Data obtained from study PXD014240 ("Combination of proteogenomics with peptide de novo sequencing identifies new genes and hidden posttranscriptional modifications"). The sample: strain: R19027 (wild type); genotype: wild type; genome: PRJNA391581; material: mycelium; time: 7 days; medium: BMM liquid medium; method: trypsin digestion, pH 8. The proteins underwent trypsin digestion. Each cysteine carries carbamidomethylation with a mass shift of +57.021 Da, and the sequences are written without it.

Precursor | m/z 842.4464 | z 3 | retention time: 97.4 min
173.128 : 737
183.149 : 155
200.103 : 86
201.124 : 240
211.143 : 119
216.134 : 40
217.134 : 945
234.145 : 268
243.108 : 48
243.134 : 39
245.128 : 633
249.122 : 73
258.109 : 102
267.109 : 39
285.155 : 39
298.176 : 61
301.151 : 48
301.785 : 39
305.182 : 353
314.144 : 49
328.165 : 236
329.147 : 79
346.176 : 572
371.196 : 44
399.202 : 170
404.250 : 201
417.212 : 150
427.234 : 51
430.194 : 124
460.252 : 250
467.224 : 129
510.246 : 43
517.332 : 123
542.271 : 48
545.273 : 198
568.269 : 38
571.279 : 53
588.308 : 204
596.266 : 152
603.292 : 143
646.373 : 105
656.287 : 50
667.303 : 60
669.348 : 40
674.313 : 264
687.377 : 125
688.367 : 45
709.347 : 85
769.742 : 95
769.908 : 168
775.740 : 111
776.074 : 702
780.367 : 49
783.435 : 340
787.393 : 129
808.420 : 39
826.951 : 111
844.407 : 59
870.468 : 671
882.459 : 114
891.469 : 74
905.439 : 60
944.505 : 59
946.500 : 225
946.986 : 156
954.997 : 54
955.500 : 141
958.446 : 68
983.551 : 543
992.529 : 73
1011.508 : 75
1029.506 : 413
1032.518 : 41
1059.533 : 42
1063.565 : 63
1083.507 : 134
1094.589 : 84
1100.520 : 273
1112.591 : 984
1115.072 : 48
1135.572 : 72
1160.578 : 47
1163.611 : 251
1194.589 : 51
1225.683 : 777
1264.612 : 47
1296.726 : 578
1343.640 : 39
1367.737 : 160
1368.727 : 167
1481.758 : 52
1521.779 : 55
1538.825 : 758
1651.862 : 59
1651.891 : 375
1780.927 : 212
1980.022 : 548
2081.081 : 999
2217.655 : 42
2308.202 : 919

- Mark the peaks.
  234.145 → y2 +SK
305.182 → y3 +A
404.250 → y4 +V
517.332 → y5 +I
646.373 → y6 +E
783.435 → y7 +H
870.468 → y8 +S
983.551 → y9 +L
1112.591 → y10 +E
1225.683 → y11 +I
1296.726 → y12 +A
1367.737 → y13 +A
1538.825 → y15 +GN
769.908 → y15^2+
1651.891 → y16 +I
1780.927 → y17 +E
954.997 → y18^2+ +Q
1980.022 → y19 +A
2081.081 → y20 +T
775.740 → y22^3+ +PF
201.124 → b2 +SL
298.176 → b3 +P
216.134 → y2-H2O
1094.589 → y10-H2O
1521.779 → y15-NH3
882.459 → y17-NH3^2+
946.500 → y18-NH3^2+
1032.518 → y20-NH3^2+
2308.202 → y22-NH3
427.234 → b4-H2O
173.128 → a2
183.149 → internal LP-CO
200.103 → internal AQ
211.143 → internal LP
217.134 → internal PF-CO
243.108 → internal GNA
243.134 → internal EI
245.128 → internal PF
249.122 → internal FT
258.109 → internal QE
267.109 → internal HE
285.155 → internal IGN
301.151 → internal TAQ
314.144 → internal GNAA
328.165 → internal PFT-H2O
329.147 → internal AQE
346.176 → internal PFT
417.212 → internal PFTA
430.194 → internal TAQE
467.224 → internal ELSH
545.273 → internal PFTAQ
674.313 → internal PFTAQE

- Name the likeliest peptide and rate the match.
  1. SLPFTAQEIGNAAIELSHEIVASK [firm, 99%]